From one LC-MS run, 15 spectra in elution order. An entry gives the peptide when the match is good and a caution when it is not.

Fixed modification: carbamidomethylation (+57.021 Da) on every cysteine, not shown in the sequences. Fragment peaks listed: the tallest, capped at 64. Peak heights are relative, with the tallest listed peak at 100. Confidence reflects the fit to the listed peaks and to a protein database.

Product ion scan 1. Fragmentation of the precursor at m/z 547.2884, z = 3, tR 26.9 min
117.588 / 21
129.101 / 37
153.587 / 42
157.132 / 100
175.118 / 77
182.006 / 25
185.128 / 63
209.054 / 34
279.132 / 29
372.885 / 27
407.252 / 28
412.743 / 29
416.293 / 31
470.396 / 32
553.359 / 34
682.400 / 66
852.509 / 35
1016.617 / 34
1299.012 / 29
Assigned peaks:
a2 157.132
y1 175.118
y5 682.400
b2 185.128
y7 852.509
y4 553.359
y3 416.293
Hits:
* LAAQM(ox)EQAVEHLKR (0.90)
PTMs: oxidation on M5
Calculated mass: 1638.8512 Da
Error: -4.8 ppm

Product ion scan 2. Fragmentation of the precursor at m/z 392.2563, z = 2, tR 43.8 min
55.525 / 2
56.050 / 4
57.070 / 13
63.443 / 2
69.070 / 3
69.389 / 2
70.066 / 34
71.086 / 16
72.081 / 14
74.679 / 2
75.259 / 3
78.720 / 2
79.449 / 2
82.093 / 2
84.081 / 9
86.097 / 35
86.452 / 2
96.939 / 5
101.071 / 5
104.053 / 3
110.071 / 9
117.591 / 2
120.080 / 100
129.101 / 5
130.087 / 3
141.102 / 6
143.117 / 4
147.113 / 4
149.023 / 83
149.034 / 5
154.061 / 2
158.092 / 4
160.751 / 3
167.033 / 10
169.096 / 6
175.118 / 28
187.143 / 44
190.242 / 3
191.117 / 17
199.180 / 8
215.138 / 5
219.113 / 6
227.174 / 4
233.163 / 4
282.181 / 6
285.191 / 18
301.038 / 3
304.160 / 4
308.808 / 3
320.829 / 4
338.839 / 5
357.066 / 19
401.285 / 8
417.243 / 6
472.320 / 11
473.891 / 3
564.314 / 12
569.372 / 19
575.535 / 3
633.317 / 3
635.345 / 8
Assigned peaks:
a2 187.143
immonium L/I 86.097
immonium P 70.066
y1 175.118
y5 569.372
y5++ 285.191
y4 472.320
y3 401.285
internal-LPA 282.181
b2 215.138
y1-NH3 158.092
Hits:
* TLPALLR (0.90)
PTMs: none
Calculated mass: 782.5014 Da
Error: -4.3 ppm

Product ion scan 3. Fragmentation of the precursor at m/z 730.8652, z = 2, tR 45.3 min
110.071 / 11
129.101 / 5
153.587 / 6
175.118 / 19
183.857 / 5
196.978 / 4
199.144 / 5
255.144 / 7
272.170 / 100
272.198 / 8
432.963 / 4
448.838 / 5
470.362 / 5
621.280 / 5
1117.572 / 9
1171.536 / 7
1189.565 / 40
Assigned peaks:
y2 272.170
b10 1189.565
y1 175.118
y2-NH3 255.144
b10-H2O 1171.536
b5 621.280
Hits:
* FAECLRPLSDPR (0.90)
PTMs: only the fixed ones
Calculated mass: 1459.7242 Da
Error: -5.7 ppm

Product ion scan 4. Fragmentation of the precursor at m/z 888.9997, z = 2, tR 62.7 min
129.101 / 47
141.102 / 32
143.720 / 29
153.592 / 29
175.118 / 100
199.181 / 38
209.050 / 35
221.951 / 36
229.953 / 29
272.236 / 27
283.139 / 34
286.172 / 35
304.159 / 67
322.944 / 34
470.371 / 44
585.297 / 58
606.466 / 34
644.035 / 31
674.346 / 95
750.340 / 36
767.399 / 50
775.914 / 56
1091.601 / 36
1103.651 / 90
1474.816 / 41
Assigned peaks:
y1 175.118
y5 674.346
b10 1103.651
y2 304.159
y13++ 775.914
y13-NH3++ 767.399
a2 199.181
internal-PGQ 283.139
Hits:
* LLPGQRPLLDQLEER (0.90)
PTMs: none
Calculated mass: 1775.9894 Da
Error: -2.6 ppm

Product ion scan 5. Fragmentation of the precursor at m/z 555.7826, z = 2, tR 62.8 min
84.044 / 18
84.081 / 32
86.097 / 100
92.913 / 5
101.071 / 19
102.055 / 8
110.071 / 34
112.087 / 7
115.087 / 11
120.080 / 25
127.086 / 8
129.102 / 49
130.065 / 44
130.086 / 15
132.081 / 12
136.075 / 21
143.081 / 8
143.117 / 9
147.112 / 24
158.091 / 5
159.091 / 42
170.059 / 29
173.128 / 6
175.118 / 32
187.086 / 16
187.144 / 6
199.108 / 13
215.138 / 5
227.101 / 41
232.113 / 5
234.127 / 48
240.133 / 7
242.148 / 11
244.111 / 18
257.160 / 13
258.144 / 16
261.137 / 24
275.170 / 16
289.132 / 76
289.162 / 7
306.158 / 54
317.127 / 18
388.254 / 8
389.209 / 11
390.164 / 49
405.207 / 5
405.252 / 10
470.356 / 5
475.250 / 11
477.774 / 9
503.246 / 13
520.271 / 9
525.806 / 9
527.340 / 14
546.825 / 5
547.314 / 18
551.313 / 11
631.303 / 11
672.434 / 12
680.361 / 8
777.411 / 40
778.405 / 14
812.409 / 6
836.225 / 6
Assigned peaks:
immonium L/I 86.097
a2 306.158
internal-PEY 390.164
y1-H2O 129.102
immonium W 159.091
y6 777.411
immonium K-NH3 84.081
immonium F 120.080
y1 147.112
immonium Y 136.075
immonium Q 101.071
immonium E-H2O 84.044
y2 275.170
y2-NH3 258.144
y1-NH3 130.086
y2-H2O 257.160
internal-PEYL 503.246
y4 551.313
internal-PEYLQ 631.303
y6++ 389.209
y5 680.361
y3 388.254
immonium E 102.055
Hits:
* WFPEYLQK (0.99)
PTMs: none
Calculated mass: 1109.5546 Da
Error: -3.5 ppm

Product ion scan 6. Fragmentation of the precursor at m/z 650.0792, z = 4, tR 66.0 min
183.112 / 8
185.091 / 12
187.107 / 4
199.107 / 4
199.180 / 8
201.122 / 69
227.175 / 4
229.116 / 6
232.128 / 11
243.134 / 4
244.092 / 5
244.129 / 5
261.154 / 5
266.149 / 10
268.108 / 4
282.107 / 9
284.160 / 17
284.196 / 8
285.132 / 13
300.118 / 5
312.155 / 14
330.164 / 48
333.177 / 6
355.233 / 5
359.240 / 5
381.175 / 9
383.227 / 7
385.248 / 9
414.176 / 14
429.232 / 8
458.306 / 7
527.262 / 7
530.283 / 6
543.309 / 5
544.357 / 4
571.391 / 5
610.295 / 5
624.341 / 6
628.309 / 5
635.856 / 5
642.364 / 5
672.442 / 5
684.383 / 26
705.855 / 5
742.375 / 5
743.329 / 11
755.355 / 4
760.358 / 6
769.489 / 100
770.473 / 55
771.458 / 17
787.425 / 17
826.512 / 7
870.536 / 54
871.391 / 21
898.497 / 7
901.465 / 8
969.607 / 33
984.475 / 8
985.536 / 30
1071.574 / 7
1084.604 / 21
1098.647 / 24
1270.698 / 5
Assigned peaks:
internal-LTD 330.164
y8 985.536
y12++ 684.383
b7 871.391
y9 1084.604
internal-PSV 284.160
b3 414.176
internal-LTD-H2O 312.155
b2 285.132
b6 743.329
internal-PSV-H2O 266.149
internal-DPS-H2O 282.107
b8 984.475
internal-PSVV 383.227
y7 898.497
b4 527.262
internal-PEQLR 624.341
y11++ 635.856
internal-DPS 300.118
b5 628.309
y11 1270.698
b5-H2O 610.295
y4 544.357
Hits:
* FHELTDQLMDPSVVSQPEQLRK (0.99)
PTMs: none
Calculated mass: 2596.2955 Da
Error: -3.0 ppm
Probably co-isolated: ILGLNPTTLEAR/2 at m/z 649.38, with b2 227.175, b3 284.196, y7 787.425, y8 901.465, y10 1071.574

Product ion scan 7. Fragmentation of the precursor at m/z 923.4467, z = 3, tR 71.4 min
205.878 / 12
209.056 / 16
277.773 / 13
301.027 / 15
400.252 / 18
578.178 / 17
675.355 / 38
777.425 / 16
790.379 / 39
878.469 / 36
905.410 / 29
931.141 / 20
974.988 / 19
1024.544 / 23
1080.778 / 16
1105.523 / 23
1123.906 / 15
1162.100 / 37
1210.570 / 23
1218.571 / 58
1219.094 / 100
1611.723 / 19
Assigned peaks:
y21++ 1218.571
y6 790.379
y5 675.355
y7 905.410
y9 1105.523
Hits:
* FGKPFERPFGTGVNETVDDSVWQR (0.60)

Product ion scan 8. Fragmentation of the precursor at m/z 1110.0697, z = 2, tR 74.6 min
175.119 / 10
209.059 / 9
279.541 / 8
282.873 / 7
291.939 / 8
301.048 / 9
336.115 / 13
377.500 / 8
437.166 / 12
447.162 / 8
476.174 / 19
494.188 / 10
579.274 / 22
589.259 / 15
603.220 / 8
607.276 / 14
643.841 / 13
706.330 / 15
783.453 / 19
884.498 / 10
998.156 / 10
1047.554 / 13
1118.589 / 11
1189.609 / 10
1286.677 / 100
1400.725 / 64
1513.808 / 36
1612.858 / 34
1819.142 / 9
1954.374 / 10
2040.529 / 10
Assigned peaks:
y12 1286.677
y13 1400.725
y14 1513.808
y15 1612.858
a6 579.274
y7 783.453
b5-H2O 476.174
b6-H2O 589.259
b7 706.330
b6 607.276
y12++ 643.841
y9 1047.554
internal-GYD 336.115
b4 437.166
y10 1118.589
y11 1189.609
y8 884.498
y1 175.119
b5 494.188
Hits:
* TGYDGIVINPAAYTHTSVAIR (0.99)
PTMs: none
Calculated mass: 2218.1382 Da
Error: -6.0 ppm

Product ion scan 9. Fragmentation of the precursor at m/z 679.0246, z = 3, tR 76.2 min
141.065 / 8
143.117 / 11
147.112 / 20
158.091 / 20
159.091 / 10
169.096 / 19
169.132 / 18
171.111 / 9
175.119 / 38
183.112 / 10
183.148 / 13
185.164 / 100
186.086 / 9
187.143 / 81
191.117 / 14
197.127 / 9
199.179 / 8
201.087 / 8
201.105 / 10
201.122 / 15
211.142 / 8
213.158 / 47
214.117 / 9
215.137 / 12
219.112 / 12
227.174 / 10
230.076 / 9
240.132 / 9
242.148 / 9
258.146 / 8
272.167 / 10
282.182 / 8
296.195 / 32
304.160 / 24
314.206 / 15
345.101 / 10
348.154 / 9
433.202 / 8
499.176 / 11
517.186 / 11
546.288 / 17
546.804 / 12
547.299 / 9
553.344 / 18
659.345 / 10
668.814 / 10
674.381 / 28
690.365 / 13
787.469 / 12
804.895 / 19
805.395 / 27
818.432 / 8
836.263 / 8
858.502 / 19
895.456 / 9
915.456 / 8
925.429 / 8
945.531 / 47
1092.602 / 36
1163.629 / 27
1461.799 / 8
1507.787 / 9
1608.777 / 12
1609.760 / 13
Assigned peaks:
a2 185.164
internal-TI-CO 187.143
b2 213.158
y8 945.531
y1 175.119
y9 1092.602
b3-H2O 296.195
y5 674.381
y15++ isotope 805.395
y10 1163.629
y2 304.160
y1-NH3 158.091
y7 858.502
y15++ 804.895
y4 546.288
internal-VT 201.122
b3 314.206
internal-AF-CO 191.117
y12++ 690.365
y9++ 546.804
internal-TI 215.137
y6 787.469
internal-AF 219.112
y15 1608.777
internal-IG-CO 143.117
internal-VT-H2O 183.112
internal-GGDD 345.101
internal-IG 171.111
internal-GGD 230.076
internal-TI-H2O 197.127
y3 433.202
Hits:
* LVTIGGDDTAFSALKLEER (0.99)
PTMs: none
Calculated mass: 2034.0633 Da
Error: -5.6 ppm

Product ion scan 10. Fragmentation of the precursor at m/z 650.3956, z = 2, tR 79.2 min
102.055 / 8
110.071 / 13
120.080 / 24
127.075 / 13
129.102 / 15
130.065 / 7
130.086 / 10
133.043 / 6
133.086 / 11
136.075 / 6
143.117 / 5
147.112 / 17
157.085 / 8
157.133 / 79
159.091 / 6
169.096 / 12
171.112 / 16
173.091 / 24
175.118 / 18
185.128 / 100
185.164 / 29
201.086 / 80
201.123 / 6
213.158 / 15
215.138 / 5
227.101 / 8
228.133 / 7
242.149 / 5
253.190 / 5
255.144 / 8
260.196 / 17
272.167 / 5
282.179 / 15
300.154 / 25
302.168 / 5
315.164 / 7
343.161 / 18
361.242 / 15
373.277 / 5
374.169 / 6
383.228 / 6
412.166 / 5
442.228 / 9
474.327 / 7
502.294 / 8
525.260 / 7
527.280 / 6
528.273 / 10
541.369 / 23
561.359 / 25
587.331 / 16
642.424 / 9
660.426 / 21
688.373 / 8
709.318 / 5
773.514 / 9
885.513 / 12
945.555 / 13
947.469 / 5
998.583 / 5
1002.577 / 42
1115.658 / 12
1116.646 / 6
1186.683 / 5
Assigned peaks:
b2 185.128
a2 157.133
y10 1002.577
internal-IV-CO 185.164
y5 561.359
y6 660.426
internal-LGGD 343.161
y1 147.112
y2 260.196
internal-LG 171.112
y3 361.242
y1-H2O 129.102
internal-IV 213.158
y9 945.555
y11 1115.658
y1-NH3 130.086
y7 773.514
y4 474.327
internal-LGG 228.133
internal-SL 201.123
b6 527.280
internal-SLT 302.168
internal-LG-CO 143.117
internal-ALG 242.149
internal-LT 215.138
Hits:
* IALGGDIVSLTIK (0.99)
PTMs: none
Calculated mass: 1298.7810 Da
Error: -3.3 ppm
Probably co-isolated: AEVLGWTPAILK/2 at m/z 649.38, with b2 201.086, b3 300.154, y3 373.277, y5 541.369, y8 885.513

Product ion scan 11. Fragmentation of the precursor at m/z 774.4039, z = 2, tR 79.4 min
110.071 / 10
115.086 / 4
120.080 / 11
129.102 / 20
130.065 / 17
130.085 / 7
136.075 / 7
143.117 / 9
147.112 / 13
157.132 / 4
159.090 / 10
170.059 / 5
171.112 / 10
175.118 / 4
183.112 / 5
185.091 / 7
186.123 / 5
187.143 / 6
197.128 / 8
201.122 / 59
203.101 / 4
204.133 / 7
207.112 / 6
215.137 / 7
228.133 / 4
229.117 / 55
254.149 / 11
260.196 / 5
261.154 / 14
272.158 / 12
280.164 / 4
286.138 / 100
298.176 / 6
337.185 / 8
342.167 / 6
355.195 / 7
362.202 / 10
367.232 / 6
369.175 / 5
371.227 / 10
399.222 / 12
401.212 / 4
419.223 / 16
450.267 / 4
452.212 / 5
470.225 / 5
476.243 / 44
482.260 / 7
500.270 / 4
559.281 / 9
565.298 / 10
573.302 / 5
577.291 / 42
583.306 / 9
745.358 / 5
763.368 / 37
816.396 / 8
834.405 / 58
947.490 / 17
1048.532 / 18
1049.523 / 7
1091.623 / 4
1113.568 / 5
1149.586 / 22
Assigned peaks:
b3 286.138
a2 201.122
y9 834.405
b2 229.117
y6 476.243
y7 577.291
y8 763.368
y12 1149.586
y1-H2O 129.102
y11 1048.532
y10 947.490
y5 419.223
y3 261.154
y1 147.112
b4 399.222
internal-GLT 272.158
internal-GLT-H2O 254.149
y4 362.202
internal-LG 171.112
a4 371.227
immonium W 159.090
b6-H2O 583.306
internal-LG-CO 143.117
y7-H2O 559.281
y9-H2O 816.396
internal-LT-H2O 197.128
internal-LT 215.137
y1-NH3 130.085
internal-TT-H2O 185.091
y2 204.133
b5-H2O 482.260
internal-LT-CO 187.143
y8-H2O 745.358
y2-H2O 186.123
y5-H2O 401.212
b5 500.270
internal-TT 203.101
Hits:
* DLGLTTIAWTGGTGGK (0.99)
PTMs: none
Calculated mass: 1546.7991 Da
Error: -3.8 ppm

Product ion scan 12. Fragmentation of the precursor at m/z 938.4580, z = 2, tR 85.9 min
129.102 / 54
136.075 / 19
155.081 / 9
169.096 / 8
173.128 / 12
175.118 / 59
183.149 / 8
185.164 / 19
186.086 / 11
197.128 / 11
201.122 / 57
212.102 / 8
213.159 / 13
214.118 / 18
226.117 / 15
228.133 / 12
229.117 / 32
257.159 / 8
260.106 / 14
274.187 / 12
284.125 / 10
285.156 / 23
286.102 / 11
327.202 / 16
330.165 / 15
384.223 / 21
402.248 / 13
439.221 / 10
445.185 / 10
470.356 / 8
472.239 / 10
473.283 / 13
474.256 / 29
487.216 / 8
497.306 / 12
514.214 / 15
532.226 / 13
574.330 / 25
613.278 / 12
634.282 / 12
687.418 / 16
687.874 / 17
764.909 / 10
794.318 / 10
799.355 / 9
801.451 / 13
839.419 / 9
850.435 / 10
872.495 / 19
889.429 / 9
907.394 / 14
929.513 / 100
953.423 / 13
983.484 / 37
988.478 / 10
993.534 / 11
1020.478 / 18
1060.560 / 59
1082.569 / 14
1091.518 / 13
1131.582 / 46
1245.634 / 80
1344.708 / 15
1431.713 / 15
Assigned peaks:
y9 929.513
y12 1245.634
y10 1060.560
y1 175.118
a2 201.122
y11 1131.582
b2 229.117
y5 574.330
internal-VNA 285.156
y8 872.495
internal-VN 214.118
y6 687.418
y13 1344.708
y14 1431.713
b5-H2O 514.214
b3 330.165
internal-AMG 260.106
b5 532.226
y7 801.451
y3 402.248
y4 473.283
internal-NL 228.133
b6-H2O 613.278
y2 274.187
internal-NA 186.086
b4 445.185
b8-NH3 799.355
y2-NH3 257.159
Hits:
* DLTDSVNAMGANLTAQVR (0.99)
PTMs: none
Calculated mass: 1874.9156 Da
Error: -7.6 ppm
Probably co-isolated: SIDKDLLAILCCPETK/2 at m/z 938.48, with y4 474.256, y5 634.282, y6 794.318, y7 907.394, y8 1020.478, y9 1091.518

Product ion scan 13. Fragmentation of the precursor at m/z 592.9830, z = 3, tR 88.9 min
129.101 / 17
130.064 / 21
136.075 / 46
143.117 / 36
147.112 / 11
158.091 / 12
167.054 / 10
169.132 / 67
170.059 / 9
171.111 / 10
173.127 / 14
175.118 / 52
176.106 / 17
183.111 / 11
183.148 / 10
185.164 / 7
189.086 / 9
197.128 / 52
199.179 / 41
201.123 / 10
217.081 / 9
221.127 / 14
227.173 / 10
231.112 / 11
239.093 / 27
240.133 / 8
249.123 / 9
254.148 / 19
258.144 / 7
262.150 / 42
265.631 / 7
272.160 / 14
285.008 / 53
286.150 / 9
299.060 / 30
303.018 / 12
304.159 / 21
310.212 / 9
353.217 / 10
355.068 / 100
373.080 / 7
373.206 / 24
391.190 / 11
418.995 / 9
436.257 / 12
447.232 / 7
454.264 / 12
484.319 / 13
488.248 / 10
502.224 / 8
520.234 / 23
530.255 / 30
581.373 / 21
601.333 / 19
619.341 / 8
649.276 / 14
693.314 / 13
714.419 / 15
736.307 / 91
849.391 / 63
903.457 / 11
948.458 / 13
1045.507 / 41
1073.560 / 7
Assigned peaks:
y6 736.307
y7 849.391
y1 175.118
y2 262.150
y9 1045.507
y4 520.234
b6-H2O 601.333
internal-GTL-H2O 254.148
b7-H2O 714.419
y5 649.276
a2 221.127
internal-GTL 272.160
y8 948.458
y1-NH3 158.091
b2-H2O 231.112
y3 391.190
b5-H2O 488.248
internal-IPV 310.212
b2 249.123
b6 619.341
y4-H2O 502.224
internal-TVG-H2O 240.133
internal-TVG 258.144
Hits:
* FTVGTLIPVISEEESR (0.99)
PTMs: none
Calculated mass: 1775.9305 Da
Error: -1.9 ppm

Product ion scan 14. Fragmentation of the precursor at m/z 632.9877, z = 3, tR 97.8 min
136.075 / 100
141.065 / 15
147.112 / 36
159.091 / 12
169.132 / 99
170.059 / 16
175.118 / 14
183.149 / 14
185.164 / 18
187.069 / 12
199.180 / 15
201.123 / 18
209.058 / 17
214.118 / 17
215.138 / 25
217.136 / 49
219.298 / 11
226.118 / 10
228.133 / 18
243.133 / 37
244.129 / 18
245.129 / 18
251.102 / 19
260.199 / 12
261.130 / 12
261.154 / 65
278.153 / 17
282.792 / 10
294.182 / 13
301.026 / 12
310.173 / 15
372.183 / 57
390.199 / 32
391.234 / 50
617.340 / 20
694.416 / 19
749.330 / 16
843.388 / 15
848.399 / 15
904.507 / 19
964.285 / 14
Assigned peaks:
immonium Y 136.075
y3 391.234
a2 217.136
y1 147.112
y8 904.507
b2 245.129
y5++ 310.173
y2 294.182
Hits:
* LMDYYGHLVSVIDPFK (0.90)
PTMs: none
Calculated mass: 1895.9492 Da
Error: -4.2 ppm

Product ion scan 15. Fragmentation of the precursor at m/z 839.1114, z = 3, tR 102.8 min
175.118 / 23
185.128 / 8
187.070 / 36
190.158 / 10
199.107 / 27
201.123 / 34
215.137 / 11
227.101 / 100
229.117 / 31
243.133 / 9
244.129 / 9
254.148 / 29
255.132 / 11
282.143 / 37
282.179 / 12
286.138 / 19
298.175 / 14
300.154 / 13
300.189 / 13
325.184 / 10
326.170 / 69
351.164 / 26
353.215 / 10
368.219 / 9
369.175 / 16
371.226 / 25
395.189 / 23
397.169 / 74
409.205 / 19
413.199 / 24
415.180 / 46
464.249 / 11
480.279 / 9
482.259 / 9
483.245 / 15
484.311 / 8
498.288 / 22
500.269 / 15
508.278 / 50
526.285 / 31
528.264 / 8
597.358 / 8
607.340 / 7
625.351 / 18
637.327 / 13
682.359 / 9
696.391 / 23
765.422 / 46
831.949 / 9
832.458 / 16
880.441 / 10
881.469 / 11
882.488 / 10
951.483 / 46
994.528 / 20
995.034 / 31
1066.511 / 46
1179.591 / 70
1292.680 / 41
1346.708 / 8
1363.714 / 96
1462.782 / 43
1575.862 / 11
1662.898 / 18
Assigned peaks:
internal-PE 227.101
y12 1363.714
b4-H2O 397.169
y10 1179.591
internal-DLP 326.170
y9 1066.511
y6 765.422
b4 415.180
y8 951.483
y13 1462.782
y11 1292.680
b3-H2O 282.143
b2 187.070
internal-SL 201.123
y18++ isotope 995.034
internal-PEVSL 526.285
internal-LD 229.117
internal-PE-CO 199.107
internal-SLVA 371.226
internal-PEVS 413.199
y1 175.118
y18++ 994.528
internal-GLD 286.138
internal-PEVSLV 625.351
y15 1662.898
y15++ isotope 832.458
a5 500.269
y5 637.327
b3 300.154
internal-VSL 300.189
internal-VSL-H2O 282.179
y14 1575.862
y7 880.441
y15++ 831.949
y12++ 682.359
internal-DK 244.129
internal-AI 185.128
b5 528.264
Hits:
* EGLDLPEVSLVAILDADKEGYLR (0.99)
PTMs: none
Calculated mass: 2514.3217 Da
Error: -3.7 ppm

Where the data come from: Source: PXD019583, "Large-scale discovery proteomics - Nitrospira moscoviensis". Taxon: Nitrospira moscoviensis. The sample was digested using trypsin. What were the spectra measured on? Q Exactive.